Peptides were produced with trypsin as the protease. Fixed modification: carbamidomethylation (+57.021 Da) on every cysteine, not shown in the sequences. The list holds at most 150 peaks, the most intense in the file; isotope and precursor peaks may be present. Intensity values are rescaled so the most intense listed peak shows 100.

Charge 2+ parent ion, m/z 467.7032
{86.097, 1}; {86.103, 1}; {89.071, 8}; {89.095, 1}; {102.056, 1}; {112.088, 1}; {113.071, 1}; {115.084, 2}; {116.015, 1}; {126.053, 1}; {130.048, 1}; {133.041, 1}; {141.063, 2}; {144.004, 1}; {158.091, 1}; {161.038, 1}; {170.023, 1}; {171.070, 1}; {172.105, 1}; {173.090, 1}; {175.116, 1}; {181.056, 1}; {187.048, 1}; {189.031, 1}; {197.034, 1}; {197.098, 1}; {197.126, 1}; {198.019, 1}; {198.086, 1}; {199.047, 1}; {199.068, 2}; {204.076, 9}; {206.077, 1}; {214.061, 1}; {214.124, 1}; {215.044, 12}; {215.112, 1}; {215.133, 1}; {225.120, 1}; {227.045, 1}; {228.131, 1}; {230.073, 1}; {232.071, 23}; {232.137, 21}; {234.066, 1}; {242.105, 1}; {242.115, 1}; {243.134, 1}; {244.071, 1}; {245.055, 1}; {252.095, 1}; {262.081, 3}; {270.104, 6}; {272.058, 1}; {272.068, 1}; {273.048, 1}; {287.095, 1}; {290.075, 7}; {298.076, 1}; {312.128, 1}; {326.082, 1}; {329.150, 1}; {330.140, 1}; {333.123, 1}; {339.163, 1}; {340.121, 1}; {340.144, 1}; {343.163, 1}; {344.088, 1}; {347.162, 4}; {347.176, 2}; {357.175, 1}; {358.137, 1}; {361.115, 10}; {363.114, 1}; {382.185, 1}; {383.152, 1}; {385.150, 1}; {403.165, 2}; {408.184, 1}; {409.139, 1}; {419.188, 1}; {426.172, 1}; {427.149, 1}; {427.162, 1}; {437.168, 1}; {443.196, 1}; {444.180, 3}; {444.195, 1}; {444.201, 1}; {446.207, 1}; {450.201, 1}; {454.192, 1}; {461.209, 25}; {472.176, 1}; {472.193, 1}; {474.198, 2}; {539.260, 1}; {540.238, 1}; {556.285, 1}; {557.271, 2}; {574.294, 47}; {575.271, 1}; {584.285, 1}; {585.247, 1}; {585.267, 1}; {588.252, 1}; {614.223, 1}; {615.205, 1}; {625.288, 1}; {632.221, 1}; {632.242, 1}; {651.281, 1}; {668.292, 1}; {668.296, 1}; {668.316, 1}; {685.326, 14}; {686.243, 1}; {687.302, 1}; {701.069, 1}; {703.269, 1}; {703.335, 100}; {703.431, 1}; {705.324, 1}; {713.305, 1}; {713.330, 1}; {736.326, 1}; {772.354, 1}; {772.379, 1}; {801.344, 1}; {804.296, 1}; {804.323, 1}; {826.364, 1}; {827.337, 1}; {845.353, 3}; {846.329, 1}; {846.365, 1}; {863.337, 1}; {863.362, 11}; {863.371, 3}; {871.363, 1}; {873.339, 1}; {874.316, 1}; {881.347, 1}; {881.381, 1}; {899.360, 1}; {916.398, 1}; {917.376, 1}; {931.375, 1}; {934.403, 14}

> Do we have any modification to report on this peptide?
None.

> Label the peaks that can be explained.
86.097 [immonium L/I], 102.056 [immonium E], 112.088 [immonium R-NH3], 133.041 [immonium C(cam)], 158.091 [y1-NH3], 175.116 [y1], 204.076 [a2], 214.061 [b2-H2O], 215.112 [y2-NH3], 225.120 [internal-EL-H2O], 228.131 [internal-LN], 230.073 [internal-ND], 232.071 [b2], 232.137 [y2], 243.134 [internal-EL], 287.095 [internal-NDG], 329.150 [y3-H2O], 330.140 [y3-NH3], 333.123 [a3], 339.163 [internal-ELN-H2O], 343.163 [y6-H2O^2], 347.162 [y3], 357.175 [internal-ELN], 361.115 [b3], 385.150 [internal-CEL-H2O], 403.165 [internal-CEL], 443.196 [y4-H2O], 444.180 [y4-NH3], 461.209 [y4], 474.198 [b4], 556.285 [y5-H2O], 557.271 [y5-NH3], 574.294 [y5], 588.252 [b5], 685.326 [y6-H2O], 686.243 [b6-NH3], 703.269 [b6], 703.335 [y6], 845.353 [y7-H2O], 846.329 [y7-NH3], 863.371 [y7], 934.403 [prec]

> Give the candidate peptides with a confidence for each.
ACELNDGR
How sure: 99%

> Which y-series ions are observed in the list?
y1, y2, y3, y4, y5, y6 and y7.